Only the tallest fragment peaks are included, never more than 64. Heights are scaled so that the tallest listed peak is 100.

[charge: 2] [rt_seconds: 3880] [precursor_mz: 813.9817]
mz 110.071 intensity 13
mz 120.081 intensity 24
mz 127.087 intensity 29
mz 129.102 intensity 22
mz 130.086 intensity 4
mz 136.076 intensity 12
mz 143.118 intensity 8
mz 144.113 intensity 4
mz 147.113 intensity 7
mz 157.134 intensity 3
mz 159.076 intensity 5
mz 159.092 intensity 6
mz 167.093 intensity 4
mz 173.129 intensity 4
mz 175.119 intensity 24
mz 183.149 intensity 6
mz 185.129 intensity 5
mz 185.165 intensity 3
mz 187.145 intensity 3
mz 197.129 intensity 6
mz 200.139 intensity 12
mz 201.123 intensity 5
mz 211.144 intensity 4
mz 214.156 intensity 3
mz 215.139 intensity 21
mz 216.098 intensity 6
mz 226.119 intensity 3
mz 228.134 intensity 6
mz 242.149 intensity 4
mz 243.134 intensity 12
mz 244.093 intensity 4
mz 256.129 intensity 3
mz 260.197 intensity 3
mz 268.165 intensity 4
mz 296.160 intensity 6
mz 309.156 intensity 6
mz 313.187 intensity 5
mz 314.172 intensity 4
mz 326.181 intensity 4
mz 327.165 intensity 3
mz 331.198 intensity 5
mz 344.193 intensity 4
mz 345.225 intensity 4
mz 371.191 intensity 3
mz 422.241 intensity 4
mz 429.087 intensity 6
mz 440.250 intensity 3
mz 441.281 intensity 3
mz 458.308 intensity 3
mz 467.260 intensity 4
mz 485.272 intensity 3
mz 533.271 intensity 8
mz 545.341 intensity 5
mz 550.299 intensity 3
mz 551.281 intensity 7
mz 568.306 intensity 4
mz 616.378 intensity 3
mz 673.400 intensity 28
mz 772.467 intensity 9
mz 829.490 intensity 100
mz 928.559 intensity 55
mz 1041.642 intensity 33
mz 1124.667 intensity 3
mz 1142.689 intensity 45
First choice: ELAK(+43.01)TLVGVGASLGLR
Match confidence: 98%
Mods: carbamylation on K4
Precursor error: +1.5 ppm
Share of listed intensity explained: 63%
Bonds covered: 13 of 15
Source protein: Thymidine phosphorylase (TYMP, P19971)
Protein positions: 250-265
Measured neutral mass: 1625.949 Da
Order not fixed by the main ion series: E1-L2, G14-L15
Peak assignments:
157.134  int(LA-CO)
159.076  int(AS)
173.129  int(SL-CO)
175.119  y1
185.129  int(LA)
201.123  int(SL)
215.139  a2
216.098  int(GAS)
228.134  int(VGA)
243.134  b2
296.160  b3-H2O
313.187  int(VGVG)
314.172  b3
326.181  int(AK(+43.01)T-H2O)
344.193  int(AK(+43.01)T)
345.225  y3
441.281  y4-NH3
458.308  y4
467.260  b4-H2O
485.272  b4
545.341  y5
568.306  b5-H2O
616.378  y6
673.400  y7
772.467  y8
829.490  y9
928.559  y10
1041.642  y11
1142.689  y12

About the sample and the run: The sample was prepared from Homo sapiens. The sample: clinical group: histologically normal; time: adult; material: CD4+ T cells; extract: SDS-PAGE gel protein fractionation; method: gel fractionation, LTQ Orbitrap Velos; fraction: 27. Digest: trypsin. Fragmentation was carried out by HCD.